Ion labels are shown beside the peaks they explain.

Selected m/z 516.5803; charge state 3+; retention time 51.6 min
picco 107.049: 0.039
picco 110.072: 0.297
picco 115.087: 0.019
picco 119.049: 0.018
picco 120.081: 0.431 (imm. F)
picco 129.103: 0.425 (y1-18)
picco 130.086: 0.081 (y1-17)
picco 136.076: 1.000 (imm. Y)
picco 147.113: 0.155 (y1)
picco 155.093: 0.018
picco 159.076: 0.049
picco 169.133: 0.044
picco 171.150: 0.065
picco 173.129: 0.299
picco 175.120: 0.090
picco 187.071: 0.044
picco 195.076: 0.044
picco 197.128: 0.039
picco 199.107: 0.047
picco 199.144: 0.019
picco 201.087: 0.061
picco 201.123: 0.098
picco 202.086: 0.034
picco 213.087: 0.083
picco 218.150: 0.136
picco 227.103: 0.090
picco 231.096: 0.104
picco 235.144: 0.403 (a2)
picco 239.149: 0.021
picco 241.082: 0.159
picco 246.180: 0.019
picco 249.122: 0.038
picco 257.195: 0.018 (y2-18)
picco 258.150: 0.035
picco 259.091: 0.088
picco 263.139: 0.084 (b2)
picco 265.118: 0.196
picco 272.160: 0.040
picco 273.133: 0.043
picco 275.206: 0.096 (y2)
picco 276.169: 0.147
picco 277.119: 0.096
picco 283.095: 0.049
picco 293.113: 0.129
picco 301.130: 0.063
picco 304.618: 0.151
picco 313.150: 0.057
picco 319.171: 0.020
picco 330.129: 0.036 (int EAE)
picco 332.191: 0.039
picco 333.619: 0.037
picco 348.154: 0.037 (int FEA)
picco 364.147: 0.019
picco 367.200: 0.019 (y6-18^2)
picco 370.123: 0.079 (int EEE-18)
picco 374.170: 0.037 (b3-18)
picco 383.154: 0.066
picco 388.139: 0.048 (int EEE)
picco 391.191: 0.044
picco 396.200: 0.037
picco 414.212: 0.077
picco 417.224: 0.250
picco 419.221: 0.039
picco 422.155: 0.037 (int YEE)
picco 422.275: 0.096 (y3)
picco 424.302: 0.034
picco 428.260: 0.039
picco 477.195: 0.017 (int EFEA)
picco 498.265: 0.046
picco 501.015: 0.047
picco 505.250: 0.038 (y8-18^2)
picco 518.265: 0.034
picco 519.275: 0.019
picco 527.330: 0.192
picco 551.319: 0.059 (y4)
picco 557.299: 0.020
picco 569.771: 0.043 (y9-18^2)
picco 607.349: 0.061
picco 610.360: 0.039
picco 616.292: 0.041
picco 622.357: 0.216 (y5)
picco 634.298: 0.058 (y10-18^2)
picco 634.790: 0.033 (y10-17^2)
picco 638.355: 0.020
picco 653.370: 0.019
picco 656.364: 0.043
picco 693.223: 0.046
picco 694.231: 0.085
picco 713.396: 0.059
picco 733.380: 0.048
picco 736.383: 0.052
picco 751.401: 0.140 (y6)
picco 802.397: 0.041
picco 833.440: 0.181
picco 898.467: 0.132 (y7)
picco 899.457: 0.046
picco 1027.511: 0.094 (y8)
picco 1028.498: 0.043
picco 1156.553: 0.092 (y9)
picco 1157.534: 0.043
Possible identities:
- VYEEEFEAEFKK, 99%
Modified residues: none | Explained intensity: 44% | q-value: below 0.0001 | Protein's organism: Paracoccus denitrificans | Stretches of unproven order: V1-Y2

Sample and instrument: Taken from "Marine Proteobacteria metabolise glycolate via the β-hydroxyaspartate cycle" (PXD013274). Species sampled: Paracoccus denitrificans PD1222. Proteins were proteolysed with trypsin. For these measurements the instrument was Q Exactive.